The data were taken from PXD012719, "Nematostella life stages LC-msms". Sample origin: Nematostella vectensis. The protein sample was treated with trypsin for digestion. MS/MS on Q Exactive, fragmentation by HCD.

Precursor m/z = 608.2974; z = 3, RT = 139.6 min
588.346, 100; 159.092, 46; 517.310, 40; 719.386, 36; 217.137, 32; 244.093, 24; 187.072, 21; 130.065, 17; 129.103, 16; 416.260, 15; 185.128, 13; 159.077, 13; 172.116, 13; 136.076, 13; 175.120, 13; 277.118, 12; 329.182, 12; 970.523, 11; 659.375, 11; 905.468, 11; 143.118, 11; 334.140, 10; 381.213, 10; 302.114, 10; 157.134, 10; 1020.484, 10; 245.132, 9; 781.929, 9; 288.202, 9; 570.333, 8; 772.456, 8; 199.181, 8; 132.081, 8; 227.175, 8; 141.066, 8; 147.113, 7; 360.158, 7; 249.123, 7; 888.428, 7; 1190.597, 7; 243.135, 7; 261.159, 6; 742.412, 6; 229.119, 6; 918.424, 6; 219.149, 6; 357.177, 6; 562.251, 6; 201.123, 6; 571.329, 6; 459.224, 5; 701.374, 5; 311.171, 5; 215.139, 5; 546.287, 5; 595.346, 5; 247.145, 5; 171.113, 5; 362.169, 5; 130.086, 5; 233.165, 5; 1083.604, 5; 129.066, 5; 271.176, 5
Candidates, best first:
  GEGLFEGLDWMATQIR 0.99
Modifications: none | Chemical formula: C81H123N21O25S | Precursor error: -0.9 ppm | Explained intensity: 61% | Protein match: Uncharacterized protein (NEMVEDRAFT_v1g178803, A7RJK4) | Residues: 163-178 | Order taken from the database: G1-E2, F5-E6, G7-L8
Fragment annotation:
| m/z | ion |
|---|---|
| 143.118 | int GL-CO |
| 159.077 | a_2 |
| 159.092 | imm W |
| 171.113 | int GL |
| 175.120 | y_1 |
| 187.072 | b_2 |
| 201.123 | int LD-CO |
| 229.119 | int LD |
| 233.165 | int LF-CO |
| 244.093 | b_3 |
| 249.123 | int FE-CO |
| 261.159 | int LF |
| 271.176 | y_2-NH3 |
| 277.118 | int FE |
| 288.202 | y_2 |
| 302.114 | int DW |
| 329.182 | a_4 |
| 334.140 | int FEG |
| 357.177 | b_4 |
| 416.260 | y_3 |
| 517.310 | y_4 |
| 570.333 | y_5-H2O |
| 588.346 | y_5 |
| 701.374 | y_6-H2O |
| 719.386 | y_6 |
| 888.428 | y_7-NH3 |
| 905.468 | y_7 |
| 918.424 | b_9 |
| 1020.484 | y_8 |
| 1190.597 | y_10 |